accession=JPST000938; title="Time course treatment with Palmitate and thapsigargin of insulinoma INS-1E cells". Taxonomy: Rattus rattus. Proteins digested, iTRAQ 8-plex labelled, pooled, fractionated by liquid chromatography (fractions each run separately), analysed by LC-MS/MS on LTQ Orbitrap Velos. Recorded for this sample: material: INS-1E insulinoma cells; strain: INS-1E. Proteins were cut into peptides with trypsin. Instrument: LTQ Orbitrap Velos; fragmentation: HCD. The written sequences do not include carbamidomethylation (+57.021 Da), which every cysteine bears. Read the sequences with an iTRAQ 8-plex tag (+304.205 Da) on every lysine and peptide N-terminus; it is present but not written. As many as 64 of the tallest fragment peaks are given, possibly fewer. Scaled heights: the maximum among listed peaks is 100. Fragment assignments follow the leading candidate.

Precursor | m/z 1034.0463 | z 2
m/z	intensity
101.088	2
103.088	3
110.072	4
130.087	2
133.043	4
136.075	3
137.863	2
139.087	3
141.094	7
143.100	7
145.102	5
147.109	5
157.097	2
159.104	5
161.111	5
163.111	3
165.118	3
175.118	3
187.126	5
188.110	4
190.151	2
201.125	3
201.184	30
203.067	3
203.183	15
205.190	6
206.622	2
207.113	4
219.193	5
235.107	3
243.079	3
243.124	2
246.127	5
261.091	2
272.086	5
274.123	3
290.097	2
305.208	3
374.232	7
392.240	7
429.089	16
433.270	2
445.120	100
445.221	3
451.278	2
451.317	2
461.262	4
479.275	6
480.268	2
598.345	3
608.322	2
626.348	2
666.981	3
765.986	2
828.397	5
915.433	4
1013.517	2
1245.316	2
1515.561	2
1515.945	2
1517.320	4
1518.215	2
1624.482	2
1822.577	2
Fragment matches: {"133.043": "immonium C(cam)", "305.208": "cleaved tag", "392.240": "b1", "451.278": "a2", "451.317": "y1", "461.262": "b2-H2O", "479.275": "b2", "598.345": "a3", "608.322": "b3-H2O", "626.348": "b3", "828.397": "b5", "915.433": "b6"}
Candidate peptides:
#1 SSFSDSLVCISEK (90%)
Modifications: only the fixed ones
Chemical formula: C75[13C]14H147N21[15N]2O30S
Calculated mass: 2066.0815 Da
Precursor error: -1.7 ppm
Explained intensity: 12%
Bond coverage: 6 of 12
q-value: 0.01
Protein: Crystallin beta-gamma domain containing 3 (Crybg3, M0RDY6)
Residues: 1472-1484
Measured neutral mass: 2066.078 Da
Residues whose order the peaks leave open: S4-D5, L7-E12